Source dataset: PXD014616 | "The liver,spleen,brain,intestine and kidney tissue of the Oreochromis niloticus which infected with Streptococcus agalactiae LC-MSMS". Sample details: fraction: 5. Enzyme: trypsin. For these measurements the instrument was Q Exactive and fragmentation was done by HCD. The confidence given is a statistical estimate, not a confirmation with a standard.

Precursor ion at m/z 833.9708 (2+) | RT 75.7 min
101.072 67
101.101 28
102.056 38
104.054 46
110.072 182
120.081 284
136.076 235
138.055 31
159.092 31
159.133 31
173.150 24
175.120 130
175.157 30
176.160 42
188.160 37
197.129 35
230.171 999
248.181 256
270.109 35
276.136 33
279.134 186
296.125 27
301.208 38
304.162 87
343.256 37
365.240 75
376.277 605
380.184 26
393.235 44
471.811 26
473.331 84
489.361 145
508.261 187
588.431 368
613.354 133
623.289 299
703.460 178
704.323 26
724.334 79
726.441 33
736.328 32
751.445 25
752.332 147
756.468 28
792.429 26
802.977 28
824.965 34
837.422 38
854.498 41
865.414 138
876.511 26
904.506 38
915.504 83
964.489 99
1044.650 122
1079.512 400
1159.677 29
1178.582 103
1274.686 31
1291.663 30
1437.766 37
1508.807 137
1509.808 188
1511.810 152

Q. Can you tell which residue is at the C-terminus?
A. Lysine, i.e. K.

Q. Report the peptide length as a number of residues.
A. Residue count: 10.

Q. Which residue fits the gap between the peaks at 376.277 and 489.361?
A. The gap amounts to 113.084; the matching residue is leucine or isoleucine (L/I) at residue mass 113.084.

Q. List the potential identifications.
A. (+229.16)-YDDELVDVLK(+229.16)
Reliability: 99%

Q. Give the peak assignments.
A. 102.056 -> imm(E); 136.076 -> imm(Y); 230.171 -> intact tag; 365.240 -> a1; 376.277 -> y1; 393.235 -> b1; 489.361 -> y2; 508.261 -> b2; 588.431 -> y3; 623.289 -> b3; 703.460 -> y4; 724.334 -> a4; 752.332 -> b4; 824.965 -> prec-H2O++; 837.422 -> a5; 865.414 -> b5; 964.489 -> b6; 1044.650 -> y7; 1079.512 -> b7; 1159.677 -> y8; 1178.582 -> b8; 1291.663 -> b9

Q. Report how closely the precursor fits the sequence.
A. Expected m/z 833.9688; deviation +2.4 ppm.

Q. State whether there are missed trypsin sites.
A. The peptide contains none.